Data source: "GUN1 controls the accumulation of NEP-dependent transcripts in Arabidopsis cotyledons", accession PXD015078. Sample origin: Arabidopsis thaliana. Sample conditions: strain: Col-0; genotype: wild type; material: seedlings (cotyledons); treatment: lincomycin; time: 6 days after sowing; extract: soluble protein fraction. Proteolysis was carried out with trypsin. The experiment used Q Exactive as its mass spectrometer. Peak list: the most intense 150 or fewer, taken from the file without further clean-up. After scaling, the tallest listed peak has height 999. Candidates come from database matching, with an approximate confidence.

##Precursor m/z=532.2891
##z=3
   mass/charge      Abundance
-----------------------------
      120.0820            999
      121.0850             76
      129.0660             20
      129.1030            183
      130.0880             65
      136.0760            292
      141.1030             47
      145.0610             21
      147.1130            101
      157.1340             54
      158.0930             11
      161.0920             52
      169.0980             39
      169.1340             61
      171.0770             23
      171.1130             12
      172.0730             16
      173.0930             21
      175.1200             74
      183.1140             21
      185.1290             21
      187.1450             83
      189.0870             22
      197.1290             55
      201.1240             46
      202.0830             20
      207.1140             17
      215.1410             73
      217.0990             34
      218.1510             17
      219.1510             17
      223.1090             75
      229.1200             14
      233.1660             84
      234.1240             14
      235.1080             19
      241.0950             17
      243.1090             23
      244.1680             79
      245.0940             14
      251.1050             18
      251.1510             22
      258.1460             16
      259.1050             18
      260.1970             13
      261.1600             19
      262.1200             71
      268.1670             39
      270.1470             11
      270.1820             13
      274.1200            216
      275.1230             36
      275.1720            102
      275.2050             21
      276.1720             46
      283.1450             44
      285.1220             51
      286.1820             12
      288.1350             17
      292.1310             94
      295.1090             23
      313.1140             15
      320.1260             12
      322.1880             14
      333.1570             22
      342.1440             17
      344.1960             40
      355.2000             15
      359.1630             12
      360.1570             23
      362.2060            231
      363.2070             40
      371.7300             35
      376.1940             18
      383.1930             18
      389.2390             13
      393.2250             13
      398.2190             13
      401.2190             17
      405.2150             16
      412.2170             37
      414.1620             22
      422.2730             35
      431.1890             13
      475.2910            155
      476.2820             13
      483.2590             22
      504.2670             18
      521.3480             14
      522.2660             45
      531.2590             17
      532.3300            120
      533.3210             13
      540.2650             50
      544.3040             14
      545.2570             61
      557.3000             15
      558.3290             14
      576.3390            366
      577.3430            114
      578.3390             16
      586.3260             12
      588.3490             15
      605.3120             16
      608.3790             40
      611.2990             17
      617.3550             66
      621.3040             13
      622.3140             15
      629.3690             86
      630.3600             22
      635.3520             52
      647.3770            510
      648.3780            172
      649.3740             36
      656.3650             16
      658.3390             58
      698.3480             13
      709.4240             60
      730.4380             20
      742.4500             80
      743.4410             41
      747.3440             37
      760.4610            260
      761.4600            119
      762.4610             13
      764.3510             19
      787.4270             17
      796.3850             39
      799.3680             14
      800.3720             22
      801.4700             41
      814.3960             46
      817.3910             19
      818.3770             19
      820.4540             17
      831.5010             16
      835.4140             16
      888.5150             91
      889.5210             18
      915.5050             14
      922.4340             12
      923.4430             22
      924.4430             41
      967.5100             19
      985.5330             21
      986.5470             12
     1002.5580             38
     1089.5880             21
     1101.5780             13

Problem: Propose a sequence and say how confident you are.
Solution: GSFITSNGALATLSGAK
Posterior probability: 0.99
Competing matches: none close

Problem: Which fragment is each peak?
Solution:
* 120.0820 = Imm-F
* 647.3770 = y7
* 576.3390 = y6
* 760.4610 = y8
* 362.2060 = y4
* 274.1200 = b3-18
* 129.1030 = y1-18
* 648.3780 = y7+i
* 475.2910 = y5
* 761.4600 = y8+i
* 577.3430 = y6+i
* 275.1720 = y3
* 147.1130 = y1
* 292.1310 = b3
* 888.5150 = y10
* 629.3690 = y7-18
* 233.1660 = internal-FI-28
* 187.1450 = internal-IT-28
* 742.4500 = y8-18
* 121.0850 = Imm-F+i
* 215.1410 = internal-IT
* 130.0880 = y1-17
* 197.1290 = internal-IT-18
* 157.1340 = internal-AL-28
* 161.0920 = internal-TS-28
* 201.1240 = y2-17
* 743.4410 = y8-17
* 344.1960 = y4-18
* 363.2070 = y4+i
* 1002.5580 = y11
* 747.3440 = b8-17
* 275.1230 = b3-18+i
* 371.7300 = y8-18^2
* 217.0990 = internal-SF-18
* 243.1090 = internal-NGA
* 171.0770 = internal-TS-18
* 189.0870 = internal-TS
* 630.3600 = y7-17
* 1089.5880 = y12
* 145.0610 = b2
* 985.5330 = y11-17
* 185.1290 = internal-AL
* 173.0930 = y4-17^2
* 202.0830 = internal-SN
* 129.0660 = internal-GA
* 818.3770 = b9-17
* 261.1600 = internal-FI
* 235.1080 = internal-SF
* 817.3910 = b9-18
* 764.3510 = b8
* 259.1050 = internal-SNG
* 889.5210 = y10+i
* 241.0950 = internal-SNG-18
* 218.1510 = y2
* 207.1140 = internal-SF-28
* 172.0730 = internal-NG
* 831.5010 = y9
* 405.2150 = b4
* 258.1460 = y3-17
* 558.3290 = y6-18
* 762.4610 = y8+2i

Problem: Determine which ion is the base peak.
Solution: At m/z 120.0820: Imm-F, corresponding to the immonium ion of phenylalanine.

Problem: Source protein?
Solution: Phosphoenolpyruvate carboxykinase (ATP) 1 (PCK1, Q9T074), residues 170 to 186 (not unique: other genes encoding it, 4).